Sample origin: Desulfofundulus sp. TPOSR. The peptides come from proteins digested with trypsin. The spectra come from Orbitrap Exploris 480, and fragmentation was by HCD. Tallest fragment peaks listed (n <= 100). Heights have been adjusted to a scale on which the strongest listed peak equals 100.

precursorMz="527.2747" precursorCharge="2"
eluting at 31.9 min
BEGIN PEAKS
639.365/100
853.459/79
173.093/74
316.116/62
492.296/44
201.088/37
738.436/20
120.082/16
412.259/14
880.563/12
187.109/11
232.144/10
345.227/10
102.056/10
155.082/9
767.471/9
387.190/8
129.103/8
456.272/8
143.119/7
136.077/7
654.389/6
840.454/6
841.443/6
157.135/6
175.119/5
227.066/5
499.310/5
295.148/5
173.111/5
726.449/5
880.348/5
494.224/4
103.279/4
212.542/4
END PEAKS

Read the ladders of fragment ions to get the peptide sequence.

Taking the precursor at m/z 527.2747 with its charge of 2+, we get a neutral mass of 1052.535 Da.

y series, read from the C-terminus, beginning at water plus a proton (19.018):
y1 175.119: +156.101 = R
y2 232.144: +57.025 = G
y3 345.227: +113.083 = L/I
y4 492.296: +147.069 = F
y5 639.365: +147.069 = F
y6 738.436: +99.071 = V
y7 853.459: +115.023 = D
Subtracting the last y ion from MH+: 200.08 = a gap (could be A + E, in either order)

The b-ion series, read from the N-terminus, with a start of 1.007 (one proton):
b2 201.088: +200.081 = a gap (could be A + E, or C + P, in either order)
b3 316.116: +115.028 = D

Putting the steps together: (200.081 Da)DVFFLGR. This is not a full sequence. Read L as L or I.

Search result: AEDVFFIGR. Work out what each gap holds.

The gap of 200.081 is AE, calculated 200.080.
Calculated mass 1052.529 Da; observed 1052.535 Da.

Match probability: 0.99
Peak labels: 102.06 = E immonium; 120.08 = F immonium; 173.09 = a2; 175.12 = y1; 201.09 = b2; 232.14 = y2; 295.15 = int FF; 316.12 = b3; 345.23 = y3; 492.30 = y4; 639.37 = y5; 738.44 = y6; 853.46 = y7